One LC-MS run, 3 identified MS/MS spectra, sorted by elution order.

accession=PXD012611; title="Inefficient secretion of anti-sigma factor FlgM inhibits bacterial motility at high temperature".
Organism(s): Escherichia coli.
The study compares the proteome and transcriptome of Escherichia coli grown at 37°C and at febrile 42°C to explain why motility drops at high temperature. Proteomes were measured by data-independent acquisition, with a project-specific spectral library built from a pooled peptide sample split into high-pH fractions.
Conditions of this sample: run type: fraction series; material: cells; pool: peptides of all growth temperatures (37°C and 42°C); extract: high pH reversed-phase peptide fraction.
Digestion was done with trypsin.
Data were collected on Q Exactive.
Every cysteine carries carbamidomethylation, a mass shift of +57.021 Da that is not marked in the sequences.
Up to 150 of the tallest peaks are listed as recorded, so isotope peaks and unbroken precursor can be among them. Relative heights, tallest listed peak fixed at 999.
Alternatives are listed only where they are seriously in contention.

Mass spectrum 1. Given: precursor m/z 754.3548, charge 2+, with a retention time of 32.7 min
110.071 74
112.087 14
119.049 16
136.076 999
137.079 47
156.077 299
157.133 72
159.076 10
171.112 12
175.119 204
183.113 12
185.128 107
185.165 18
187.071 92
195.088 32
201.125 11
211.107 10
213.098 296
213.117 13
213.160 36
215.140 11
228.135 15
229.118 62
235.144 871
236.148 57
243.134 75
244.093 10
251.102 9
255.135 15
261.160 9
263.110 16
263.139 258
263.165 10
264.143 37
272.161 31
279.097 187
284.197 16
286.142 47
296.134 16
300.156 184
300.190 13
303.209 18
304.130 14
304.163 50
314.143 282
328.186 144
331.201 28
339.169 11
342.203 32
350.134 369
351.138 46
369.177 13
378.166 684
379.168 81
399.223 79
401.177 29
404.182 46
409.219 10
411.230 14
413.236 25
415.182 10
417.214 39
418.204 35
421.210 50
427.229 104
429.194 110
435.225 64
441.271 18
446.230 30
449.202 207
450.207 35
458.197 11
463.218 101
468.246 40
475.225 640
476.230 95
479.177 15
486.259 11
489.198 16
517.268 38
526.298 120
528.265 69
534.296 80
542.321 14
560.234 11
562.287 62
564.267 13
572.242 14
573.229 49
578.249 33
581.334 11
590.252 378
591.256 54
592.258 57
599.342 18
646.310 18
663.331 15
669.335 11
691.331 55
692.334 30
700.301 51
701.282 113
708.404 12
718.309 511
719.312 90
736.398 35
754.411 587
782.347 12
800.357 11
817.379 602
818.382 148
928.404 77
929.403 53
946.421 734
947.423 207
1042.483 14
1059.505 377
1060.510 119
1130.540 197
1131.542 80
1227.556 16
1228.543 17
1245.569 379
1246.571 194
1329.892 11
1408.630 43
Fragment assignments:
ion	m/z
y1 +R	175.119
y2 +E	304.163
y3 +N	418.204
y4 +G	475.225
y5 +N(deam)	590.252
y6 +Q	718.309
y7 +V	817.379
y8 +E	946.421
y9 +L	1059.505
y10 +A	1130.540
y11 +D	1245.569
y12 +Y	1408.630
b2 +VY	263.139
b3 +D	378.166
b4 +A	449.202
b5 +L	562.287
b6 +E	691.331
y3-NH3	401.177
y4-NH3	458.197
y5-H2O	572.242
y5-NH3	573.229
y6-H2O	700.301
y6-NH3	701.282
y7-NH3	800.357
y8-H2O	928.404
y9-NH3	1042.483
y11-H2O	1227.556
y11-NH3	1228.543
a2	235.144
a4	421.210
a6	663.331
AL-CO internal	157.133
DA-CO internal	159.076
AL internal	185.128
DA internal	187.071
EV-CO internal	201.125
EV-H2O internal	211.107
LE-CO internal	215.140
VQ internal	228.135
EV internal	229.118
LE internal	243.134
QN(deam) internal	244.093
YD-CO internal	251.102
YD internal	279.097
DAL internal	300.156
LEV internal	342.203
YDA internal	350.134
ALEV internal	413.236
YDAL internal	463.218
R-NH3 immonium	112.087
Y immonium	136.076
Y immonium iso1	137.079
a2 iso1	236.148
b2 iso1	264.143
YDA internal iso1	351.138
b3 iso1	379.168
b4 iso1	450.207
y4 iso1	476.230
y5 iso1	591.256
b6 iso1	692.334
y6 iso1	719.312
y7 iso1	818.382
y8-H2O iso1	929.403
y8 iso1	947.423
y9 iso1	1060.510
y10 iso1	1131.542
y11 iso1	1246.571
Ranking:
* VYDALEVQN(deam)GNER | secure
Matched intensity: 76%
Protein: ATP synthase subunit beta (atpD, P0ABB6)
Observed mass: 1506.695 Da

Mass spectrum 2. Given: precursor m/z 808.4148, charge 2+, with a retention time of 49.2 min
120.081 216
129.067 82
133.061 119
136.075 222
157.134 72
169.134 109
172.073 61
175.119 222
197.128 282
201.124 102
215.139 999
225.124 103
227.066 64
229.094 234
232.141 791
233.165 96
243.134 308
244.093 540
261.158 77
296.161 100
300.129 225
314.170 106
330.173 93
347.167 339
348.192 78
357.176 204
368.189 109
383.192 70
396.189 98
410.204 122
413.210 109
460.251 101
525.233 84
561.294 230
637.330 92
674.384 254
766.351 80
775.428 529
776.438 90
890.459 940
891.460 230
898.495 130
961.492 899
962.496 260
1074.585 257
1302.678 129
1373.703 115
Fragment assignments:
ion	m/z
y1 +R	175.119
y2 +G	232.141
y3 +D	347.167
y4 +I	460.251
y5 +T	561.294
y6 +L	674.384
y7 +T	775.428
y8 +N(deam)	890.459
y9 +A	961.492
y10 +L	1074.585
y13 +GGN	1302.678
y14 +A	1373.703
b2 +EI	243.134
b3 +A	314.170
b2-H2O	225.124
b3-H2O	296.161
b5-H2O	410.204
b6-NH3	525.233
b7-H2O	637.330
a2	215.139
AG internal	129.067
GN internal	172.073
GGN internal	229.094
AGGN internal	300.129
y7 iso1	776.438
y8 iso1	891.460
y9 iso1	962.496
Ranking:
* EIAGGNLAN(deam)TLTIDGR | secure
Matched intensity: 73%
Protein: Methyl-accepting chemotaxis protein II (tar, P07017)
Observed mass: 1614.815 Da

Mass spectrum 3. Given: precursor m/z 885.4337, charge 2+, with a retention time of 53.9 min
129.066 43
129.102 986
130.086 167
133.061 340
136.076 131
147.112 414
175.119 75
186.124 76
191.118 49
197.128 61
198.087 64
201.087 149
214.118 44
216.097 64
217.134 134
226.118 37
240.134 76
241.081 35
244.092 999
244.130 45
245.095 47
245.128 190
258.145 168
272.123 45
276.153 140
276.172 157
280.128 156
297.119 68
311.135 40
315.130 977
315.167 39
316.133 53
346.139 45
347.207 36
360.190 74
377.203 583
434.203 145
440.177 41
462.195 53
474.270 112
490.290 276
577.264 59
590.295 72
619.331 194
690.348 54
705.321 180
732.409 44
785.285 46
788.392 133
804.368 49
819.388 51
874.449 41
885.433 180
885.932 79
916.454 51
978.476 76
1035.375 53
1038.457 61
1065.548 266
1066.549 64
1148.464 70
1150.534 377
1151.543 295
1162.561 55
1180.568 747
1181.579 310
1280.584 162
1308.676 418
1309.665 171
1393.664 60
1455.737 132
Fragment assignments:
ion	m/z
y1 +K	147.112
y2 +E	276.153
y3 +T	377.203
y4 +I	490.290
y5 +E	619.331
y6 +I	732.409
y9 +GEF	1065.548
y10 +N(deam)	1180.568
y11 +K	1308.676
y12 +F	1455.737
b2 +N(deam)Q	244.092
b3 +A	315.130
b4 +F	462.195
b5 +K	590.295
b6 +N(deam)	705.321
b9 +GEF	1038.457
b11 +IE	1280.584
b12 +I	1393.664
y1-H2O	129.102
y1-NH3	130.086
y2-H2O	258.145
y10-H2O	1162.561
b3-H2O	297.119
a2	216.097
a4	434.203
precursor 2+	885.433
KN(deam) internal	244.130
FK internal	276.172
AFK internal	347.207
b2 iso1	245.095
b3 iso1	316.133
precursor 2+ iso1	885.932
y9 iso1	1066.549
y10 iso1	1181.579
Ranking:
* N(deam)QAFKN(deam)GEFIEITEK | probable
* NQ(deam)AFKN(deam)GEFIEITEK | outside chance
The peaks do not settle the modification site.
Matched intensity: 70%
Protein: Alkyl hydroperoxide reductase C (ahpC, P0AE10)
Observed mass: 1768.853 Da